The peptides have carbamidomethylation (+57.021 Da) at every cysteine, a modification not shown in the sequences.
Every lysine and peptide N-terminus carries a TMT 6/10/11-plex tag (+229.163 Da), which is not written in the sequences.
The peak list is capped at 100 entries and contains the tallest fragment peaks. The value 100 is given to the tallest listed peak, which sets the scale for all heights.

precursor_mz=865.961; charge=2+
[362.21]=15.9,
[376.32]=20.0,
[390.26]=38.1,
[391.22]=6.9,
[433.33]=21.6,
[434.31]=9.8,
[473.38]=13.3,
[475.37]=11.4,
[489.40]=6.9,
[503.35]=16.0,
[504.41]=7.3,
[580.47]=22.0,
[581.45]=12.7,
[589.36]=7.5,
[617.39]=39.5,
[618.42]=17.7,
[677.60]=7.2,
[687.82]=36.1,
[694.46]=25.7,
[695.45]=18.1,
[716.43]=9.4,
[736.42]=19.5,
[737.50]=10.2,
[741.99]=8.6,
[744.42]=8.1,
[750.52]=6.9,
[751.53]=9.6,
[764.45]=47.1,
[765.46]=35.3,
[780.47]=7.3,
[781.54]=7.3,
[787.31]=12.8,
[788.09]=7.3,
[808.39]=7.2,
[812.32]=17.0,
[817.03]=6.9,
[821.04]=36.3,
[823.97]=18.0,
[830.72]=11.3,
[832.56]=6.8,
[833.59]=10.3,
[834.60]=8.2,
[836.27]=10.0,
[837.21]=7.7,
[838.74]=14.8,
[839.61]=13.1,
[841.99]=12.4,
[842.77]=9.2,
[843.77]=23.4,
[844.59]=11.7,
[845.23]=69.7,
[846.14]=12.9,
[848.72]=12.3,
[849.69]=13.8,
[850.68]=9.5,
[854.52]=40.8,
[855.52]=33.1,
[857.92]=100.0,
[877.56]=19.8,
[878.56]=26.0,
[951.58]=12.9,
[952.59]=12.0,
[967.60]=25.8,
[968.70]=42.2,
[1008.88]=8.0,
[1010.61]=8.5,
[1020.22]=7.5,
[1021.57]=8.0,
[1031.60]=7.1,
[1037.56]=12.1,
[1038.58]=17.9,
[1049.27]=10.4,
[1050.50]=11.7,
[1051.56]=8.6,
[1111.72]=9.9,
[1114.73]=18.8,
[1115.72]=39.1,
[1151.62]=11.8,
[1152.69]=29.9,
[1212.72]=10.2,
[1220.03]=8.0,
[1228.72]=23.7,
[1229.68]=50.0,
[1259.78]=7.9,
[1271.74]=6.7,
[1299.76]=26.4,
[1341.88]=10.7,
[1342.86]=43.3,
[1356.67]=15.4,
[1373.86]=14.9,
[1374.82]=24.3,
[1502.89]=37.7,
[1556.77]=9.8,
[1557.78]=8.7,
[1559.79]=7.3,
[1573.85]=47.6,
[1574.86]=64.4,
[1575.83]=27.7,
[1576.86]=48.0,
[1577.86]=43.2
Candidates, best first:
1. CLNFLCNFGK, 99%
PTMs: only the fixed ones
Monoisotopic mass: 1729.9050 Da
Source protein: Integrin alpha-4 (ITGA4, P13612)
Neutral mass: 1729.907 Da
Cleavage: one end was not made by the enzyme
Fragment annotation:
376.32  y1 +K
433.33  y2 +G
580.47  y3 +F
694.46  y4 +N
854.52  y5 +C
967.60  y6 +L
1114.73  y7 +F
1228.72  y8 +N
1341.88  y9 +L
390.26  b1 +C
503.35  b2 +L
617.39  b3 +N
764.45  b4 +F
877.56  b5 +L
1037.56  b6 +C
1151.62  b7 +N
362.21  a1
475.37  a2
589.36  a3
736.42  a4
391.22  b1 M+1
504.41  b2 M+1
618.42  b3 M+1

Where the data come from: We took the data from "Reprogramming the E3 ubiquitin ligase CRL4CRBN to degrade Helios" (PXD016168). Taxon: Homo sapiens. Sample conditions: run type: fraction series; strain: Jurkat; material: cells; health: T-cell acute lymphoblastic leukemia cell line; time: 4 hours; tmt channels: vehicle (DMSO) x3, ALV1 1 µM, ALV2 1 µM; fraction: 16. Enzyme: trypsin. Fragmentation by CID; spectra measured on Orbitrap Fusion Lumos. Expect fragment mass errors of up to 0.5 m/z.